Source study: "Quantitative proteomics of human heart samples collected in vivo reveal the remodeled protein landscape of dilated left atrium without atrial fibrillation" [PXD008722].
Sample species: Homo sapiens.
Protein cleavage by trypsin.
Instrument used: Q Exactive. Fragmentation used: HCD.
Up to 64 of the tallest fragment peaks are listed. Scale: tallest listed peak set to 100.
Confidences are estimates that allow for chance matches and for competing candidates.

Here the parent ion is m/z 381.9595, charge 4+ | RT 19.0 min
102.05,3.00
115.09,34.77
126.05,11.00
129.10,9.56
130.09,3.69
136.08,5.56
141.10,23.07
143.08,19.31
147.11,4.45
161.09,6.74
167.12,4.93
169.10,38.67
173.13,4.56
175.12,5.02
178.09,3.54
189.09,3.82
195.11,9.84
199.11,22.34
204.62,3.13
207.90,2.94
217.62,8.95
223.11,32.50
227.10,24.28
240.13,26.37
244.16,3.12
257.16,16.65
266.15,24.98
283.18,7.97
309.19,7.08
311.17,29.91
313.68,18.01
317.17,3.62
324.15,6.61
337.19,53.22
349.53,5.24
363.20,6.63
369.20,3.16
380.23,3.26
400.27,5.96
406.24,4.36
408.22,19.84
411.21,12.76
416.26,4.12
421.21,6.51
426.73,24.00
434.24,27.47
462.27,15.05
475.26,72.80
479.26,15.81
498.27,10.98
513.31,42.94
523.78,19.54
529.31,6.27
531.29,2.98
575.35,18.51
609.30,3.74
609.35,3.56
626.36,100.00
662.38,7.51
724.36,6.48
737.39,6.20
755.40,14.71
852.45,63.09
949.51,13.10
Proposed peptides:
  AAPAPAPPPEPERPK	99%
Formula: C69H109N19O20 | Calculated monoisotopic mass: 1523.8096 Da | Precursor error: -0.5 ppm | Explained intensity: 77% | Cleavages seen: 13 of 14 | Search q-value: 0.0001 | Protein match: Myosin light chain 3 (MYL3, P08590) | Position in protein: 19-33 | Organism: Homo sapiens | Precursor neutral mass: 1523.809 Da
Ions assigned: 102.05 -> E immonium; 115.09 -> a2; 129.10 -> y1-H2O; 130.09 -> y1-NH3; 141.10 -> internal-AP-CO; 143.08 -> b2; 147.11 -> y1; 167.12 -> internal-PP-CO; 169.10 -> internal-AP; 195.11 -> internal-PP; 199.11 -> internal-PE-CO; 227.10 -> internal-PE; 240.13 -> b3; 244.16 -> y2; 266.15 -> internal-PAP; 283.18 -> a4; 311.17 -> b4; 313.68 -> y5²⁺; 317.17 -> y8³⁺; 324.15 -> internal-PPE; 337.19 -> internal-APAP; 349.53 -> y9³⁺; 363.20 -> internal-PAPP; 369.20 -> y6-H2O²⁺; 380.23 -> a5; 400.27 -> y3; 408.22 -> b5; 421.21 -> internal-PPPE; 426.73 -> y7²⁺; 434.24 -> internal-PAPAP; 475.26 -> y8²⁺; 479.26 -> b6; 523.78 -> y9²⁺; 529.31 -> y4; 531.29 -> internal-PAPAPP; 609.30 -> internal-PEPER; 626.36 -> y5; 737.39 -> y6-H2O; 755.40 -> y6; 852.45 -> y7; 949.51 -> y8